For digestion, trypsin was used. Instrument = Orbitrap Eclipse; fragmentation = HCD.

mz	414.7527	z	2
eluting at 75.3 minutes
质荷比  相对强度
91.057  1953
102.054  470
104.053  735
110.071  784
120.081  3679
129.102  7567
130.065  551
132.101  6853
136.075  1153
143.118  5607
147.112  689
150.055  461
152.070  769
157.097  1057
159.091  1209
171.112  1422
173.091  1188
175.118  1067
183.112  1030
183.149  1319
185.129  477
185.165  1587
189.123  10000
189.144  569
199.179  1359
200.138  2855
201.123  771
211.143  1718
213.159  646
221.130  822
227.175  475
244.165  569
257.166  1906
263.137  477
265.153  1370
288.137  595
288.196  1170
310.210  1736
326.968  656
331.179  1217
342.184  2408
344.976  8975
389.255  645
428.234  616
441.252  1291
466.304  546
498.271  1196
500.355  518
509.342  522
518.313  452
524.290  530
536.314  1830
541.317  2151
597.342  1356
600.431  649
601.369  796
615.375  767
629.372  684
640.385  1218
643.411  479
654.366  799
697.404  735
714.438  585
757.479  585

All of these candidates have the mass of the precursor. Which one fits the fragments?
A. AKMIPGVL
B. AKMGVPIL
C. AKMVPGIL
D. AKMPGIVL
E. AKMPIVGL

E, peptide AKMPIVGL.

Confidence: 99%
Annotated peaks: y1 132.101 | y2 189.123 | y3 288.196 | y6 629.372 | y7 757.479 | b2 200.138 | b3 331.179 | b4 428.234 | b5 541.317 | b6 640.385 | b7 697.404 | y2-H2O 171.112 | b2-NH3 183.112 | b5-NH3 524.290 | int. PIV 310.210 | int. MPI 342.184 | int. MPIV 441.252 | immonium M 104.053